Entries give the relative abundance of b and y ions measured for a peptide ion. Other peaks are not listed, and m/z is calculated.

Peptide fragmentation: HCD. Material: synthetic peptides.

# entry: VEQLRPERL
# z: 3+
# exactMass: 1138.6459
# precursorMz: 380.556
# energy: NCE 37
mz	RelativeIntensity [%]	annotation
132.10	10.5	y1
229.12	5.3	b2
257.65	8.4	y4++
288.20	25.1	y2
335.70	26.3	y5++
392.25	11.8	y6++
417.25	4.9	y3
456.27	24.5	y7++
514.30	100.0	y4
520.80	50.5	y8++
$$$$

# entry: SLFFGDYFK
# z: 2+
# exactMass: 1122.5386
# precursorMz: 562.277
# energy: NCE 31
mz	RelativeIntensity [%]	annotation
147.11	10.0	y1
201.12	53.9	b2
294.18	21.5	y2
348.19	14.6	b3
388.68	0.7	y6++
457.24	23.7	y3
462.22	4.5	y7++
572.27	6.5	y4
629.29	69.6	y5
776.36	82.1	y6
923.43	100.0	y7
1036.51	0.8	y8
$$$$

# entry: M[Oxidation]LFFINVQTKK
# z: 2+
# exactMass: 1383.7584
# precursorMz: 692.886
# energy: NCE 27
mz	RelativeIntensity [%]	annotation
147.11	20.3	y1
261.13	61.0	b2
408.20	76.6	b3
504.31	8.5	y4
555.26	15.8	b4
562.83	32.7	y9++
603.38	12.8	y5
668.35	9.1	b5
717.43	44.8	y6
830.51	56.6	y7
977.58	91.8	y8
1124.65	100.0	y9
1237.73	7.9	y10
$$$$

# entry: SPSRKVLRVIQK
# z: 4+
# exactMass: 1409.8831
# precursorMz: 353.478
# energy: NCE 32
mz	RelativeIntensity [%]	annotation
147.11	43.8	y1
185.09	10.7	b2
275.17	4.5	y2
378.76	7.1	y6++
388.26	5.1	y3
409.61	100.0	y10+++
422.27	3.4	b11+++
428.29	4.2	y7++
441.96	60.5	y11+++
487.32	3.7	y4
492.34	6.4	y8++
568.87	4.0	b10++
613.91	8.7	y10++
855.58	6.2	y7
$$$$

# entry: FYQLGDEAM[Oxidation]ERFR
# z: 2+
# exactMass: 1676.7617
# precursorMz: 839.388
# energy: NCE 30
mz	RelativeIntensity [%]	annotation
175.12	33.1	y1
311.14	32.0	b2
322.19	16.1	y2
413.21	4.0	y6++
439.20	75.3	b3
477.73	100.0	y7++
478.29	32.7	y3
535.24	4.1	y8++
552.28	12.0	b4
563.75	3.0	y9++
607.33	4.9	y4
609.30	9.6	b5
620.29	7.7	y10++
684.32	13.4	y11++
724.33	30.9	b6
754.37	3.3	y5
765.85	9.3	y12++
825.40	14.0	y6
853.37	9.1	b7
954.45	25.3	y7
1126.49	4.4	y9
1239.58	3.8	y10
$$$$

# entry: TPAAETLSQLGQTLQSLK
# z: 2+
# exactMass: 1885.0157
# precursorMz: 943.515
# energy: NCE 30
mz	RelativeIntensity [%]	annotation
147.11	11.5	y1
199.11	22.3	b2
260.20	7.7	y2
270.14	39.9	b3
341.18	38.9	b4
347.23	28.2	y3
470.22	44.0	b5
475.29	28.9	y4
571.27	28.2	b6
588.37	14.5	y5
658.38	1.4	y12++
684.36	22.0	b7
689.42	24.1	y6
771.39	7.5	b8
817.48	12.8	y7
874.50	83.5	y8
892.99	9.8	y17++
899.45	16.2	b9
987.58	49.1	y9
1012.53	15.0	b10
1069.55	2.2	b11
1115.64	29.3	y10
1197.61	2.3	b12
1202.67	100.0	y11
1315.76	33.4	y12
1411.74	2.1	b14
1416.81	38.8	y13
1545.85	20.8	y14
1616.89	9.9	y15
1687.92	6.2	y16
$$$$